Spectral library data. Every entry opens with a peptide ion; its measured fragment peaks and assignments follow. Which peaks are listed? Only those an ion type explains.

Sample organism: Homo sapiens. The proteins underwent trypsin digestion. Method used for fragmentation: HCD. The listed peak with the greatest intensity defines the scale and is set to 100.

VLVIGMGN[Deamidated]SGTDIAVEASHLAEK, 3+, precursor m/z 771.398
104.053   8 [immonium M], 147.113   8 [y_1], 157.134   5 [internal IA-CO], 185.129   10 [internal IA],
185.165   55 [a_2], 201.123   19 [internal DI-CO], 213.160   100 [b_2], 229.118   11 [internal DI],
270.181   9 [internal VIG], 312.228   42 [b_3], 347.196   9 [y_3], 460.275   6 [y_4],
597.335   5 [y_5], 684.368   8 [y_6], 755.404   14 [y_7], 764.385   10 [y_15(2+)],
821.900   9 [y_16(2+)], 850.410   20 [y_17(2+)], 884.447   24 [y_8], 915.932   7 [y_18(2+)],
944.441   24 [y_19(2+)], 983.515   19 [y_9], 1000.982   13 [y_20(2+)], 1041.998   6 [y_21-NH3(2+)],
1054.552   30 [y_10], 1167.638   9 [y_11], 1282.664   8 [y_12], 1440.741   6 [y_14]
Confidence in the match: 0.99